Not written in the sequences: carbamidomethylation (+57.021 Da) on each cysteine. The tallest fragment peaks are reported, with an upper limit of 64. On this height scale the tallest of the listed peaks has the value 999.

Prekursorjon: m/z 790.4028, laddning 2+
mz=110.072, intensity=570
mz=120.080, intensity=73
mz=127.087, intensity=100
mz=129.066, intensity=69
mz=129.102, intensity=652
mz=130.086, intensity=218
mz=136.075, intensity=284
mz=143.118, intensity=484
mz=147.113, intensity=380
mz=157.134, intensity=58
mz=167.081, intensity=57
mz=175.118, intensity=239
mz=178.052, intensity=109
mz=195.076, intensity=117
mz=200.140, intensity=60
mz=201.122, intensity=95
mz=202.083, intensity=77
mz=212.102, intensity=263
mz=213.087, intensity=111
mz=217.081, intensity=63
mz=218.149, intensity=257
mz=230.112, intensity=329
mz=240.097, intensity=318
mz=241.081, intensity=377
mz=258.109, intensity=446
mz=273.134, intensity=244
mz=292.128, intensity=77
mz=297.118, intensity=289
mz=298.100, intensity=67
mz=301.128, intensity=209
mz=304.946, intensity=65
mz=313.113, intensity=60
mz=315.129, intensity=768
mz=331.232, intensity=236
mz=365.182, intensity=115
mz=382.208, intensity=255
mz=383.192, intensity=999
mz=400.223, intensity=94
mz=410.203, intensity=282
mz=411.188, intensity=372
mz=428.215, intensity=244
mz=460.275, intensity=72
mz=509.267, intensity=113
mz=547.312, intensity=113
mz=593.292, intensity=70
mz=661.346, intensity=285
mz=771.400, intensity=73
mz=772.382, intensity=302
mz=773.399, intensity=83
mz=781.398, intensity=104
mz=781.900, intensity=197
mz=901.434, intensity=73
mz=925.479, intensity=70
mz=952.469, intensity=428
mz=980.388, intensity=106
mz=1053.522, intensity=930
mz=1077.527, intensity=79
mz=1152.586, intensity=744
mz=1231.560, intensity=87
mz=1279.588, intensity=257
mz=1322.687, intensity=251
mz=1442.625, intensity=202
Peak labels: y1 +K 147.113 | y2 +A 218.149 | y3 +L 331.232 | y4 +E 460.275 | y5 +S 547.312 | y6 +N 661.346 | y8 +YQ 952.469 | y9 +T 1053.522 | y10 +V 1152.586 | y12 +GI 1322.687 | b2 +QE 258.109 | b3 +G 315.129 | b4 +I 428.215 | y1-H2O 129.102 | y1-NH3 130.086 | y2-H2O 200.140 | y2-NH3 201.122 | y7-H2O 771.400 | y7-NH3 772.382 | b2-H2O 240.097 | b2-NH3 241.081 | b3-H2O 297.118 | b3-NH3 298.100 | b4-H2O 410.203 | b4-NH3 411.188 | b5-H2O 509.267 | b8-H2O 901.434 | b11-H2O 1231.560 | a2 230.112 | precursor-H2O^2 781.398 | precursor-NH3^2 781.900 | int(NS) 202.083 | int(SE) 217.081 | int(YQ) 292.128 | immonium Y 136.075
Call: QEGIVTYQNSELAK [99%]
Intensity explained: 65%; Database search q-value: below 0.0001

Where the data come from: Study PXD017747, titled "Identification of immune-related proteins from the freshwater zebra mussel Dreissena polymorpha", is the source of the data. The origin of the sample is Dreissena polymorpha. Digested with trypsin. Recorded on Q Exactive HF.